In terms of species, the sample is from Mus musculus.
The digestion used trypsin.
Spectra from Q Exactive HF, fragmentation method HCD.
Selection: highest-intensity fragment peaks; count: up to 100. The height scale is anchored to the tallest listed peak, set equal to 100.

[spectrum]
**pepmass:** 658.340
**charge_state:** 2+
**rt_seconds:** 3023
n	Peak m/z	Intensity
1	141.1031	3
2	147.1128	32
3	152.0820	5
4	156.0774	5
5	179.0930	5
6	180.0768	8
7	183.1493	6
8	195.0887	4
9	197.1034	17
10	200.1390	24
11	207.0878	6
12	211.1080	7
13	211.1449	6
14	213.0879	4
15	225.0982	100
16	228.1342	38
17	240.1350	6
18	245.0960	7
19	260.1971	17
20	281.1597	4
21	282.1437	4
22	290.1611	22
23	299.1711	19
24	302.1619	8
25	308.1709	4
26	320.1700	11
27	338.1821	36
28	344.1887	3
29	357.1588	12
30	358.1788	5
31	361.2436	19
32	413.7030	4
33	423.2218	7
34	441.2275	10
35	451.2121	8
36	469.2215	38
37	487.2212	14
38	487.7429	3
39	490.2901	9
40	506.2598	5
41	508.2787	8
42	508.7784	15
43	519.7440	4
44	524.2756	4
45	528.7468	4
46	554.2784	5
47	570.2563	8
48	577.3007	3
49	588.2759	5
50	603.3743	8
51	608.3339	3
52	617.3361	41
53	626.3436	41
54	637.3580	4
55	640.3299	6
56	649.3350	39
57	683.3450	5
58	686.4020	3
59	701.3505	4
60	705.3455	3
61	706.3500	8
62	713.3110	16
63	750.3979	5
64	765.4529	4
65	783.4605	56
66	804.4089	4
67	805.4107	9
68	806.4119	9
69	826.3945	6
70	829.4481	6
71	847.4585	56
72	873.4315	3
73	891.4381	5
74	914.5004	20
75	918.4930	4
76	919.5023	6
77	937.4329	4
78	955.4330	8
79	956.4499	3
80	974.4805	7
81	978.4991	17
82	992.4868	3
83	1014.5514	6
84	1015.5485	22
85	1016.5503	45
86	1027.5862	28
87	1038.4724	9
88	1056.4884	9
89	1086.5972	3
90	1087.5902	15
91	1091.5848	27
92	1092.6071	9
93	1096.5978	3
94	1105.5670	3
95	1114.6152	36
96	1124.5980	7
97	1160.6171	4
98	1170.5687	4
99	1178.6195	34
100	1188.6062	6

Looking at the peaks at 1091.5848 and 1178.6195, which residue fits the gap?
Subtraction gives 87.0347, which matches the residue mass of serine (S) (87.0320).

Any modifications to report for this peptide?
Yes, modified as follows: oxidation on M6.

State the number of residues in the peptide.
Residue count: 11.

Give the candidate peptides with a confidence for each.
* HSLMPM(+15.99)LETLK, almost certain, 99%

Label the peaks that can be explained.
y1 = 147.1128 | a2 = 197.1034 | b2-H2O = 207.0878 | b2 = 225.0982 | int PM(+15.99) = 245.0960 | y2 = 260.1971 | b3-H2O = 320.1700 | b3 = 338.1821 | b6++ = 357.1588 | int PM(+15.99)L = 358.1788 | y3 = 361.2436 | b7++ = 413.7030 | a4 = 441.2275 | b4-H2O = 451.2121 | b4 = 469.2215 | int PM(+15.99)LE = 487.2212 | y4 = 490.2901 | b9-H2O++ = 519.7440 | b9++ = 528.7468 | y5 = 603.3743 | p-CH4SO++ = 626.3436 | p-H2O++ = 649.3350 | int PM(+15.99)LETL = 701.3505 | b6 = 713.3110 | y7-CH4SO = 783.4605 | b7 = 826.3945 | y7-H2O = 829.4481 | y7 = 847.4585 | b8-CH4SO = 891.4381 | y8-CH4SO = 914.5004 | b8-H2O = 937.4329 | b8 = 955.4330 | y8 = 978.4991 | b9-CH4SO = 992.4868 | y9-CH4SO = 1027.5862 | b9-H2O = 1038.4724 | b9 = 1056.4884 | y9 = 1091.5848 | b10-CH4SO = 1105.5670 | y10-CH4SO = 1114.6152 | y10 = 1178.6195
Probably co-isolated: NLAPLVEDVQSK, 2+, precursor 656.86. Ions: b2 = 228.1342 | b3 = 299.1711 | y6 = 705.3455 | y7 = 804.4089 | y9 = 1014.5514